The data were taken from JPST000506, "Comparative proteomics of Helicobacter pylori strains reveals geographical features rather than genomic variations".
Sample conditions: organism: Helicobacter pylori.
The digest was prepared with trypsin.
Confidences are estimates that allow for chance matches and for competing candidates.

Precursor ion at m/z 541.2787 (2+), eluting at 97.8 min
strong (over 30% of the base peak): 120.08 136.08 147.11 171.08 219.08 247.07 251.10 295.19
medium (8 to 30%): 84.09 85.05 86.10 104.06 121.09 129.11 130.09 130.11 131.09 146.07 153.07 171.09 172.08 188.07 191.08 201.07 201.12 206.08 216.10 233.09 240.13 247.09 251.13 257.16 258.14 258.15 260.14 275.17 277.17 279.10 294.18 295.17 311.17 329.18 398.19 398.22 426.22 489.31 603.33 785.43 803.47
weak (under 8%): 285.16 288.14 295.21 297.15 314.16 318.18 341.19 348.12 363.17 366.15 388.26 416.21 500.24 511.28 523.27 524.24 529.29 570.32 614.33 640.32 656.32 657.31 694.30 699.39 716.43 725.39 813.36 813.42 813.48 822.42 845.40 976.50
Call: DYSLNTLQK
Confidence: 99%
Mods: none; Calculated monoisotopic mass: 1080.5451 Da; Matched intensity: 26%; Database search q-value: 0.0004; Stretches of unproven order: D1-Y2
Assignments:
* 136.08 = imm(Y)
* 147.11 = y1
* 251.10 = a2
* 257.16 = y2-H2O
* 275.17 = y2
* 279.10 = b2
* 348.12 = b3-H2O
* 388.26 = y3
* 416.21 = int(SLNT)
* 489.31 = y4
* 603.33 = y5
* 694.30 = b6
* 716.43 = y6
* 803.47 = y7